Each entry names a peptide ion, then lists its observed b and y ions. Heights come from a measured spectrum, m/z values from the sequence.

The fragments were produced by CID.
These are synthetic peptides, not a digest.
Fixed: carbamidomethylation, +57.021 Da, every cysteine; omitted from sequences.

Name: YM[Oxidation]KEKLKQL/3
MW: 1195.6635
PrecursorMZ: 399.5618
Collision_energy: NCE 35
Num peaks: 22
132.102 131 y1
220.104 15 b3++
251.173 44 y4++
260.160 88 y2
311.106 138 b2
315.221 123 y5++
348.673 267 b5++
388.255 704 y3
405.215 32 b6++
439.201 49 b3
443.790 999 y7++
469.262 457 b7++
501.340 445 y4
517.307 513 y8++
533.292 409 b8++
568.244 73 b4
629.434 30 y5
696.339 24 b5
758.477 23 y6
809.423 31 b6
886.572 1 y7
937.518 16 b7

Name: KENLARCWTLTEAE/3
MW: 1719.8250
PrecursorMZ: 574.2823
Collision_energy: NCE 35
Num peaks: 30
219.098 43 y2
243.140 1 b4++
258.145 1 b2
278.658 1 b5++
348.140 13 y3
356.709 3 b6++
372.188 2 b3
436.724 2 b7++
449.188 24 y4
485.272 2 b4
529.764 22 b8++
556.309 18 b5
562.272 66 y5
580.287 5 b9++
583.269 1 y9++
636.830 62 b10++
663.320 5 y6
675.330 1 y11++
687.353 67 b11++
712.410 1 b6
732.351 2 y12++
751.875 288 b12++
787.393 999 b13++
796.872 3 y13++
849.399 1 y7
872.441 3 b7
1009.430 1 y8
1058.520 1 b8
1159.568 1 b9
1165.531 1 y9

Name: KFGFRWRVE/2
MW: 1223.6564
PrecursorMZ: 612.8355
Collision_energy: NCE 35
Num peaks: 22
247.129 21 y2
276.171 38 b2
295.158 8 y4++
333.192 12 b3
373.209 10 y5++
403.230 69 y3
411.724 12 b6++
446.743 33 y6++
475.254 198 y7++
480.261 45 b4
489.775 999 b7++
539.309 248 b8++
548.788 737 y8++
589.309 339 y4
636.362 148 b5
745.410 21 y5
822.441 44 b6
892.479 14 y6
949.500 60 y7
978.542 11 b7
1077.610 24 b8
1096.569 25 y8

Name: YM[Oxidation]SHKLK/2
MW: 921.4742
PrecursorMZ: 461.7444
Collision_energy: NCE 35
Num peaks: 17
147.113 78 y1
260.197 127 y2
263.179 8 y4++
268.102 1 b4++
306.695 42 y5++
311.106 234 b2
332.150 13 b5++
380.213 198 y6++
388.292 170 y3
388.692 170 b6++
398.138 102 b3
525.351 112 y4
535.197 74 b4
612.383 999 y5
663.292 215 b5
759.418 111 y6
776.376 399 b6

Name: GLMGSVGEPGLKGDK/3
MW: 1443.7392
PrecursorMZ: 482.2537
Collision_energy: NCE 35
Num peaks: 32
147.113 2 y1
160.084 1 y3++
171.113 63 b2
262.140 2 y2
302.153 48 b3
309.184 1 y6++
319.161 13 y3
357.711 56 y7++
359.175 27 b4
422.232 30 y8++
446.207 37 b5
447.256 13 y4
450.743 221 y9++
500.277 82 y10++
543.793 83 y11++
545.275 67 b6
560.340 2 y5
563.800 28 b12++
572.304 426 y12++
602.297 13 b7
617.362 21 y6
637.824 999 y13++
649.824 9 b14++
694.366 1 y14++
714.414 13 y7
731.339 7 b8
828.392 1 b9
843.457 1 y8
900.479 1 y9
998.498 1 b11
999.547 1 y10
1086.579 1 y11

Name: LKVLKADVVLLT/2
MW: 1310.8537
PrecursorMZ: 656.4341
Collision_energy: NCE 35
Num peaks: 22
233.150 24 y2
242.186 21 b2
327.239 1 b6++
341.255 18 b3
346.234 11 y3
434.287 3 b8++
445.302 7 y4
454.339 63 b4
483.821 22 b9++
540.363 188 b10++
544.370 6 y5
596.905 999 b11++
599.892 7 y11++
730.435 4 y7
768.498 21 b7
858.529 15 y8
867.566 45 b8
966.635 112 b9
971.614 20 y9
1070.682 59 y10
1079.719 148 b10
1192.803 3 b11

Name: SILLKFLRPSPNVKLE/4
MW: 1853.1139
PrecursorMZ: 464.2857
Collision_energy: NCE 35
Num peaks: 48
148.060 36 y1
195.123 4 y3++
201.123 637 b2
244.658 27 y4++
261.145 78 y2
278.197 41 b5++
301.679 19 y5++
314.207 102 b3
324.552 17 b8+++
347.201 24 y9+++
350.205 162 y6++
385.913 84 b10+++
389.239 430 y3
408.273 73 b7++
418.264 112 b11+++
427.292 80 b4
433.919 224 y11+++
442.248 117 y8++
456.278 306 b12+++
476.617 131 y12+++
486.324 74 b8++
488.308 535 y4
489.301 202 b13+++
514.312 599 y13+++
520.298 94 y9++
532.000 18 b14+++
552.007 165 y14+++
555.386 44 b5
569.694 300 b15+++
576.840 118 y10++
578.366 447 b10++
589.701 143 y15+++
602.351 164 y5
626.892 152 b11++
650.375 176 y11++
683.914 999 b12++
699.404 28 y6
702.455 17 b6
714.422 60 y12++
733.448 37 b13++
786.436 2 y7
797.496 60 b14++
815.539 7 b7
827.506 3 y14++
883.488 3 y8
884.048 1 y15++
1039.589 2 y9
1068.693 2 b9